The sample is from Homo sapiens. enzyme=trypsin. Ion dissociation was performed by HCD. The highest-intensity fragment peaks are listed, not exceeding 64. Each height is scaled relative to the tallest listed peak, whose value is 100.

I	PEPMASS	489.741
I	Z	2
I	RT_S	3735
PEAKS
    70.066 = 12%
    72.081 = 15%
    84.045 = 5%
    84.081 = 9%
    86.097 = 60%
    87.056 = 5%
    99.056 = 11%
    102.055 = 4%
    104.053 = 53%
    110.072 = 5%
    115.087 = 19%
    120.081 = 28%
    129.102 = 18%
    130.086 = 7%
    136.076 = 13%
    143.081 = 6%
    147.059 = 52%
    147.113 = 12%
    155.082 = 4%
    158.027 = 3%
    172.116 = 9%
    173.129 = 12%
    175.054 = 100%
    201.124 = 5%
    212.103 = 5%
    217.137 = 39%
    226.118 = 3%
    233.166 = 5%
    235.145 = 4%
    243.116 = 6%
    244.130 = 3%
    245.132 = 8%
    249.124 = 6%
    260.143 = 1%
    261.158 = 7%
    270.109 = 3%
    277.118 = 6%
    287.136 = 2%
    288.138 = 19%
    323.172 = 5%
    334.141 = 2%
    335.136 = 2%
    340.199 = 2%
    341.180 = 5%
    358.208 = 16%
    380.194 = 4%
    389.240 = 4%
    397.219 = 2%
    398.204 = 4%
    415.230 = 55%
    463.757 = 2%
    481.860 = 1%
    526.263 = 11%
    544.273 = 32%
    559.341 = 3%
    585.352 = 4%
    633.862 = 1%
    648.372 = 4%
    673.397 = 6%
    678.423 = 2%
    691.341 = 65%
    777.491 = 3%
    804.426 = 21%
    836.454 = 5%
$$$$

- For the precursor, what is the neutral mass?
  The m/z less the proton mass (1.00728), all multiplied by 2, is 977.467 Da.

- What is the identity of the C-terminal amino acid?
  Lysine (K).

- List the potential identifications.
  (+43.01)-MIFEGPNK
Match confidence: secure
Could also be: none in contention

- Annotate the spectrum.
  {"b1": 175.054, "y6": 691.341, "imm(L/I)": 86.097, "y4": 415.230, "imm(M)": 104.053, "a1": 147.059, "y5": 544.273, "imm(F)": 120.081, "y7": 804.426, "b2": 288.138, "y1-18": 129.102, "y3": 358.208, "imm(P)": 70.066, "y1": 147.113, "y5-18": 526.263, "imm(K-17)": 84.081, "y2": 261.158, "y1-17": 130.086, "int FE-28": 249.124, "int FE": 277.118, "imm(N)": 87.056, "int PN": 212.103, "y3-17": 341.180, "imm(E-18)": 84.045, "imm(E)": 102.055, "int GP": 155.082, "y4-17": 398.204, "y2-17": 244.130, "y3-18": 340.199, "y4-18": 397.219, "int FEG": 334.141, "a2": 260.143}

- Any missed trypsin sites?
  No.

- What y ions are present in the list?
  y1, y2, y3, y4, y5, y6 and y7.